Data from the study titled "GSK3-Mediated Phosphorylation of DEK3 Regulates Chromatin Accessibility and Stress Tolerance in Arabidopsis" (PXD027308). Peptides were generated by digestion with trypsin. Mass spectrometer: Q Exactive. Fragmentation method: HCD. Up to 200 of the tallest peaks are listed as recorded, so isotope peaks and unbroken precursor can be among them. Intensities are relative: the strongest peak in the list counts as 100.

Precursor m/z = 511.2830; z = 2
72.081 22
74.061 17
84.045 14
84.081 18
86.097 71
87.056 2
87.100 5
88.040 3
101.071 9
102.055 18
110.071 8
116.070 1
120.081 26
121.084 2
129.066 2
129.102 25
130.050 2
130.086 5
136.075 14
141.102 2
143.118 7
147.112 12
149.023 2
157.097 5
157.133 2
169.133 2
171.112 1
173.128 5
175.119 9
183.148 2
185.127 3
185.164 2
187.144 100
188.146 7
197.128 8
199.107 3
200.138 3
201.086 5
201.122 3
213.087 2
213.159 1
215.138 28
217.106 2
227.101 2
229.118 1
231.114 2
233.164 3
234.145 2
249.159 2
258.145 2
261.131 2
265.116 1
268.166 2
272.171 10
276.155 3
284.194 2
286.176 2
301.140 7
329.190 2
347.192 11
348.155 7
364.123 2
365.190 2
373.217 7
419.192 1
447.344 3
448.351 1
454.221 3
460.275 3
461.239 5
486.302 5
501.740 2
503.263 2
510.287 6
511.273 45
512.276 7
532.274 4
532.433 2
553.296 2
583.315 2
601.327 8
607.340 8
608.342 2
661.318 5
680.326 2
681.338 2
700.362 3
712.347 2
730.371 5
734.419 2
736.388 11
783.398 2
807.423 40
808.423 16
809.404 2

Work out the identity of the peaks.
74.061 → a1
84.045 → immonium E-H2O
84.081 → immonium K-NH3
86.097 → immonium L/I
87.100 → immonium L/I 13C
102.055 → immonium E
120.081 → immonium F
121.084 → immonium F 13C
129.102 → y1-H2O
130.086 → y1-NH3
147.112 → y1
157.133 → internal-LA-CO
185.127 → internal-LA
187.144 → a2
188.146 → a2 13C
197.128 → b2-H2O
201.086 → internal-AE
215.138 → b2
258.145 → y2-H2O
268.166 → b3-H2O
276.155 → y2
286.176 → b3
347.192 → y3
348.155 → internal-AEF
460.275 → y4
461.239 → internal-LAEF
607.340 → y5
608.342 → y5 13C
736.388 → y6
807.423 → y7
808.423 → y7 13C

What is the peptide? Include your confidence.
TLAEFIAEK (near certain)